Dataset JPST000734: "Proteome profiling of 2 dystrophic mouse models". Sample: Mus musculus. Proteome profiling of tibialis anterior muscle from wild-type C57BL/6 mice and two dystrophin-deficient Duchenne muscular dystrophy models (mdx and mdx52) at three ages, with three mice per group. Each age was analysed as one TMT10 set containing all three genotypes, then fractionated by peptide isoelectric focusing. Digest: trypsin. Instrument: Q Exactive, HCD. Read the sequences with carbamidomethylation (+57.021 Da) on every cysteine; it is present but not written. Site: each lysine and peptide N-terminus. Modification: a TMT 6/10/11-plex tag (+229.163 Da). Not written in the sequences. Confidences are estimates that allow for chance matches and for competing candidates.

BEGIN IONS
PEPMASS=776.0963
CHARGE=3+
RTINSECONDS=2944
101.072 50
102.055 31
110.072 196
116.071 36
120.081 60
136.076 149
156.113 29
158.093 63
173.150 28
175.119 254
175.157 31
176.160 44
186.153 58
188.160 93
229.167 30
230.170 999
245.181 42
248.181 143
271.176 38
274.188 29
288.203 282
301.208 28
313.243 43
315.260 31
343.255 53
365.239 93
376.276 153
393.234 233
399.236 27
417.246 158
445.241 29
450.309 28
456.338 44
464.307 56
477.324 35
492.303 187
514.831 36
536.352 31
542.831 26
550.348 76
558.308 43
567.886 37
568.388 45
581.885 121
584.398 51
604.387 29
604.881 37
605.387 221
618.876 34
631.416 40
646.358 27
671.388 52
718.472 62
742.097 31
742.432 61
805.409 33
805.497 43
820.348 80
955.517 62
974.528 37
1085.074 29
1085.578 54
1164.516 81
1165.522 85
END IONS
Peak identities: 175.12 -> y1 +R; 288.20 -> y2 +L; 417.25 -> y3 +E; 1164.52 -> y9; 393.23 -> b1 +Y; 492.30 -> b2 +V; 605.39 -> b3 +L; 718.47 -> b4 +I; 805.50 -> b5 +S; 581.89 -> b6^2 +K; 955.52 -> b12^2; 158.09 -> y1-NH3; 271.18 -> y2-NH3; 399.24 -> y3-H2O; 820.35 -> y6-NH3; 365.24 -> a1; 464.31 -> a2; 102.06 -> imm. E; 136.08 -> imm. Y; 230.17 -> cleaved tag; 1165.52 -> y9 M+1
Proposed sequence: YVLISKPTEW(+31.99)SDELR
Confidence: 0.85
Alternatives: something unlisted (prob. 0.15)
PTMs: dioxidation on W10 | Molecular formula: C100[13C]8H170N22[15N]2O32 | Calculated mass: 2325.2622 Da | Mass error: +2.1 ppm | Explained intensity: 61% | Backbone bonds with an ion: 9 of 14 | Observed mass: 2325.267 Da | Residues whose order the peaks leave open: P7-D12